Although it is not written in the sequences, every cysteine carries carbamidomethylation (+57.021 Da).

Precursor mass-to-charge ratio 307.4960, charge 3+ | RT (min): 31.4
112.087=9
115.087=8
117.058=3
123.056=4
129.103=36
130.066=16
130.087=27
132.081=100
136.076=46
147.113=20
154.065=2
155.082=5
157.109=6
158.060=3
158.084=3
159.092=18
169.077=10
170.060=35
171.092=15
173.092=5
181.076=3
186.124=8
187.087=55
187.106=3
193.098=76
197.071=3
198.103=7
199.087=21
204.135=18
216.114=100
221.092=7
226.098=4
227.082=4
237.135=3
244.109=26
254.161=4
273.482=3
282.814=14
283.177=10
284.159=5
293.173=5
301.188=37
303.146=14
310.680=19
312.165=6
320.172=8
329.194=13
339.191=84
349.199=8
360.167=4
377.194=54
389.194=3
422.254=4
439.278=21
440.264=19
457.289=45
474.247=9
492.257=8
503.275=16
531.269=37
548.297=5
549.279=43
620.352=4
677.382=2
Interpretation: GWGYRPGK, 99%
PTMs: none
Formula: C43H61N13O10
Precursor error: -0.3 ppm
Intensity explained: 51%
Source protein: Protein phosphatase 1 regulatory subunit 15A (PPP1R15A, O75807)
Measured neutral mass: 919.466 Da
Residues the ladder does not order: G1-W2
Ions assigned: 147.11 y1, 204.14 y2, 301.19 y3, 457.29 y4, 620.35 y5, 310.68 y5(2+), 339.19 y6(2+), 244.11 b2, 129.10 y1-H2O, 130.09 y1-NH3, 186.12 y2-H2O, 187.11 y2-NH3, 283.18 y3-H2O, 284.16 y3-NH3, 439.28 y4-H2O, 440.26 y4-NH3, 226.10 b2-H2O, 216.11 a2, 377.19 internal-GYR, 474.25 internal-GYRP, 112.09 Imm-R-NH3, 136.08 Imm-Y, 159.09 Imm-W

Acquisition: The sample was prepared from Homo sapiens. Digestion: trypsin. Spectra were acquired by HCD fragmentation.